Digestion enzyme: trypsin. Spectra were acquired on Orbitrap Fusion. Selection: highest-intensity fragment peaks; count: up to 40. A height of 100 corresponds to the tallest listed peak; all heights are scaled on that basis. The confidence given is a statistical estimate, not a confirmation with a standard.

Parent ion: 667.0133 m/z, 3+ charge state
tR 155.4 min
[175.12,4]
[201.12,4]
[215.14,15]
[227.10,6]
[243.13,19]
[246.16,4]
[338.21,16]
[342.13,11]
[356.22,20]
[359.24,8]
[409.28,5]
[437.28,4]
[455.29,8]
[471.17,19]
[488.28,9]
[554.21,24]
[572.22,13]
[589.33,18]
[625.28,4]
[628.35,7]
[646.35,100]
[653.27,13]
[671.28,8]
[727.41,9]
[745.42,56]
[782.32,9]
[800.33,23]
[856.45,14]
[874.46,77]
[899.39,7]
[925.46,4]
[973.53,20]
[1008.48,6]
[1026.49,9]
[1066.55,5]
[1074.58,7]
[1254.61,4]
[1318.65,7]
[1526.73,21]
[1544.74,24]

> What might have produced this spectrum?
EILVPEDETVEVGTEIAR (prob. 99%)

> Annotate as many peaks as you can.
175.12 is y1, 201.12 is internal TV, 215.14 is a2, 227.10 is internal PE, 243.13 is b2, 246.16 is y2, 338.21 is b3-H2O, 342.13 is internal PED, 356.22 is b3, 359.24 is y3, 437.28 is b4-H2O, 455.29 is b4, 471.17 is internal PEDE, 488.28 is y4, 572.22 is internal PEDET, 589.33 is y5, 628.35 is y6-H2O, 646.35 is y6, 671.28 is internal PEDETV, 727.41 is y7-H2O, 745.42 is y7, 856.45 is y8-H2O, 874.46 is y8, 925.46 is b8, 973.53 is y9, 1008.48 is b9-H2O, 1026.49 is b9, 1074.58 is y10, 1254.61 is b11, 1318.65 is y12, 1526.73 is y14-H2O, 1544.74 is y14

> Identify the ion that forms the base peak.
At m/z 646.35 the ion is y6, which denotes the last 6 residues (GTEIAR), charge 1+.

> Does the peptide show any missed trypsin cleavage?
It has none.

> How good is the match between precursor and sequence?
Theoretical m/z = 667.0125, thus error = +1.2 ppm.